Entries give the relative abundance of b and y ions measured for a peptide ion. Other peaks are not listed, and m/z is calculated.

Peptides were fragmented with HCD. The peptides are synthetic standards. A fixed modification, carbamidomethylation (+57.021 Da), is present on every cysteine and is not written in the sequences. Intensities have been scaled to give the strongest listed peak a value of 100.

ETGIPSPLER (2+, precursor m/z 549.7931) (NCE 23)
[231.0975, 3%] = b2
[288.1190, 11%] = b3
[349.6952, 12%] = y6^2
[401.2031, 16%] = b4
[514.2984, 2%] = y4
[601.3304, 1%] = y5
[698.3832, 100%] = y6
[868.4887, 5%] = y8

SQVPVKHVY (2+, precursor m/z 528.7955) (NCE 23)
[182.0812, 4%] = y1
[216.0979, 68%] = b2
[281.1496, 12%] = y2
[315.1663, 40%] = b3
[371.7159, 5%] = y6^2
[388.7243, 13%] = b7^2
[418.2085, 4%] = y3
[421.2502, 11%] = y7^2
[438.2585, 68%] = b8^2
[485.2794, 2%] = y8^2
[511.2875, 3%] = b5
[546.3035, 3%] = y4
[645.3719, 1%] = y5
[742.4246, 100%] = y6
[776.4413, 13%] = b7
[841.4930, 21%] = y7
[875.5098, 2%] = b8

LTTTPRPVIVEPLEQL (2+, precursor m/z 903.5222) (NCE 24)
[132.1019, 2%] = y1
[215.1390, 3%] = b2
[260.1605, 29%] = y2
[389.2031, 11%] = y3
[417.2344, 2%] = b4
[502.2871, 1%] = y4
[539.8346, 3%] = b10^2
[599.3399, 70%] = y5
[604.3559, 10%] = b11^2
[652.8823, 12%] = b12^2
[670.3882, 3%] = b6
[695.4086, 6%] = y12^2
[709.4243, 6%] = b13^2
[728.3825, 11%] = y6
[745.9325, 1%] = y13^2
[773.9456, 19%] = b14^2
[796.4564, 2%] = y14^2
[827.4509, 2%] = y7
[837.9749, 16%] = b15^2
[866.5094, 5%] = b8
[940.5350, 2%] = y8
[979.5935, 12%] = b9
[1078.6619, 28%] = b10
[1136.6561, 2%] = y10
[1207.7045, 100%] = b11
[1304.7573, 1%] = b12
[1389.8101, 7%] = y12
[1417.8413, 20%] = b13
[1546.8839, 30%] = b14